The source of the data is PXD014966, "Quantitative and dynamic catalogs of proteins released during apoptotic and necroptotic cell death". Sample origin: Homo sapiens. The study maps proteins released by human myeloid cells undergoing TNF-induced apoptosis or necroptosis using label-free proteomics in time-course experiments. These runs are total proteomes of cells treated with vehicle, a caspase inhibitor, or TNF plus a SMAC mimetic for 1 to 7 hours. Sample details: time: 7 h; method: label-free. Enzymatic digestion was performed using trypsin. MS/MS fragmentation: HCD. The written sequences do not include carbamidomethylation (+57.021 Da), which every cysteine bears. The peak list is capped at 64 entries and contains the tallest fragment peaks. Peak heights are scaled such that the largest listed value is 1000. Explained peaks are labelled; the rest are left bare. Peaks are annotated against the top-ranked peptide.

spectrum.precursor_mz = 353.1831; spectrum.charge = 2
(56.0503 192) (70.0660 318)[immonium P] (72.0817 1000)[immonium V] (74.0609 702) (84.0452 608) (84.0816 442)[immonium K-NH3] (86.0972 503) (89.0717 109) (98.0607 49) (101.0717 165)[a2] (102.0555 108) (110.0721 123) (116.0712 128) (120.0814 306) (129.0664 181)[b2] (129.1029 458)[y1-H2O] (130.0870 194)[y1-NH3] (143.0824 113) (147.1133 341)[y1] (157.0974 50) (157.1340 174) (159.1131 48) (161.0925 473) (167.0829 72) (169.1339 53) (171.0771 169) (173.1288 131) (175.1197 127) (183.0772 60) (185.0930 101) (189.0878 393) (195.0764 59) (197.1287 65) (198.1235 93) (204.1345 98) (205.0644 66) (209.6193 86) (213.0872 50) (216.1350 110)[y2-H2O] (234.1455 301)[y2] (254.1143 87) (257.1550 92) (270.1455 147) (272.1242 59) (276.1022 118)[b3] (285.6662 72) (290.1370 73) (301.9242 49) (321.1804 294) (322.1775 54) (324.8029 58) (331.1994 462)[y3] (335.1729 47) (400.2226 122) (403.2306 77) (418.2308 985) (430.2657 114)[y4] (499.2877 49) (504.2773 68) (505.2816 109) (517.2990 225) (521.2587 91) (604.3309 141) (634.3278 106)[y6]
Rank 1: AGM(ox)VPSK (prob. 99%)
PTMs: oxidation on M3
Molecular formula: C29H52N8O10S
Theoretical neutral mass: 704.3527 Da
Intensity explained: 34%
Cleavages seen: 6 of 6
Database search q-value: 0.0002
Protein's organism: Homo sapiens